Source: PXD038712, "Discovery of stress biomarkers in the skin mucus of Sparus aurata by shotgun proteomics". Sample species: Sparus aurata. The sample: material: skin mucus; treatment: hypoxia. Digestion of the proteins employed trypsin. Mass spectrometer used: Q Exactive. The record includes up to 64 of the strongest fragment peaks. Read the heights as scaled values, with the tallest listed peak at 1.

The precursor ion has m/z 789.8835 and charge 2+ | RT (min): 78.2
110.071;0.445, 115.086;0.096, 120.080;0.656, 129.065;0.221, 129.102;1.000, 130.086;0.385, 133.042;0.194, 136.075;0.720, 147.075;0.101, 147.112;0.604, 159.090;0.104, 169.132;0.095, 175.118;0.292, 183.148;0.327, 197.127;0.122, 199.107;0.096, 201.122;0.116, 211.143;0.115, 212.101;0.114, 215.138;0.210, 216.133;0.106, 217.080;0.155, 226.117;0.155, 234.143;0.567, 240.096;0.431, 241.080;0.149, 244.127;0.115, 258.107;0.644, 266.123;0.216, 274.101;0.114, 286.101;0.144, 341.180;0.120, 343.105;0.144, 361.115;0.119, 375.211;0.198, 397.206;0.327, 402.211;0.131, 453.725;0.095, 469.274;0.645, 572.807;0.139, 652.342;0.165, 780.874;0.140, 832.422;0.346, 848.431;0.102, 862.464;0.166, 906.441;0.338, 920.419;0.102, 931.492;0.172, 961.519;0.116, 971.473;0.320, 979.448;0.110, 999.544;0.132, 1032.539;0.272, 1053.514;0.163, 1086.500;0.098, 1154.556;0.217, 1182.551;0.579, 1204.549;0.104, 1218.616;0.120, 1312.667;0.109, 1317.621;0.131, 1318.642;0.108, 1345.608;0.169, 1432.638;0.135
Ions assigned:
147.112 → y1
234.143 → y2
397.206 → y3
1204.549 → y10
375.211 → b3
906.441 → b8
453.725 → b8(2+)
1053.514 → b9
1182.551 → b10
1345.608 → b11
1432.638 → b12
129.102 → y1-H2O
130.086 → y1-NH3
216.133 → y2-H2O
1154.556 → a10
1317.621 → a11
780.874 → precursor-H2O(2+)
120.080 → immonium F
136.075 → immonium Y
Call: FARPGTFEFEYSK, probability 0.99
Modified residues: none; Formula: C75H103N17O21; Calculated monoisotopic mass: 1577.7514 Da; Precursor mass error: +0.6 ppm; Species: Sparus aurata